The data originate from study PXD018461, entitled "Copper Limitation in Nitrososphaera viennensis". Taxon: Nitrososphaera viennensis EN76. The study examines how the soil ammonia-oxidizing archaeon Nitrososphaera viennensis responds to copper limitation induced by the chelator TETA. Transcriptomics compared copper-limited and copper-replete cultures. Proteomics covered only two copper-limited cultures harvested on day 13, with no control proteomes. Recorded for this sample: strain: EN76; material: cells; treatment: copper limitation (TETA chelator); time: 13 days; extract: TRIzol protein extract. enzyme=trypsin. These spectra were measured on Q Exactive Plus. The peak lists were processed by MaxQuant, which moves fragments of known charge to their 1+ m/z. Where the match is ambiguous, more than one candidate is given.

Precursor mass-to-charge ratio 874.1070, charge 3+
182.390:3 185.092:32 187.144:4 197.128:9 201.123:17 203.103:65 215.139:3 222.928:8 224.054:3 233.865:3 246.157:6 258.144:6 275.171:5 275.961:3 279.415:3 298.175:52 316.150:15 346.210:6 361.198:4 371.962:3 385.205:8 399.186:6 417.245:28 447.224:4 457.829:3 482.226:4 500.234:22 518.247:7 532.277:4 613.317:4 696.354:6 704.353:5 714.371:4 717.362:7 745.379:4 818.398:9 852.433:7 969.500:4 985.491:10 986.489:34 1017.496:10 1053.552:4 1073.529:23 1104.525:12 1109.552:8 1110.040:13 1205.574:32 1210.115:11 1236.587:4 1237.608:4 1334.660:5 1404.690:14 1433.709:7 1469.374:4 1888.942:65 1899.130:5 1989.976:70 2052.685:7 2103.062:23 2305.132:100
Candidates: {"TTISDLTGQIDAAKTSAQNATDAAQK": 0.99}
Mods: none | Molecular formula: C107H182N32O44 | Calculated monoisotopic mass: 2619.2988 Da | Precursor mass error: +0.2 ppm | Explained intensity: 81% | Protein: Uncharacterized protein (NVIE_014340, A0A060HK50) | Organism: Nitrososphaera viennensis | Neutral mass: 2619.299 Da
Fragment assignments: y23 at 2305.132; y20 at 1989.976; b2 at 203.103; y19 at 1888.942; b3-H2O at 298.175; y20-H2O^2 at 986.489; b2-H2O at 185.092; y12 at 1205.574; y4 at 417.245; y21 at 2103.062; b5-H2O at 500.234; int IS at 201.123; int ISD at 316.150; y14 at 1404.690; y11 at 1104.525; y10 at 1017.496; b20-H2O^2 at 985.491; int TI-H2O at 197.128; y8 at 818.398; y22^2 at 1109.552; b4-H2O at 385.205; b5 at 518.247; y17^2 at 852.433; y2-NH3 at 258.144; y3 at 346.210; y7 at 704.353; y2 at 275.171; b7-H2O at 714.371; b6-H2O at 613.317; b25^2 at 1237.608; y5 at 532.277; int TI-CO at 187.144; int TI at 215.139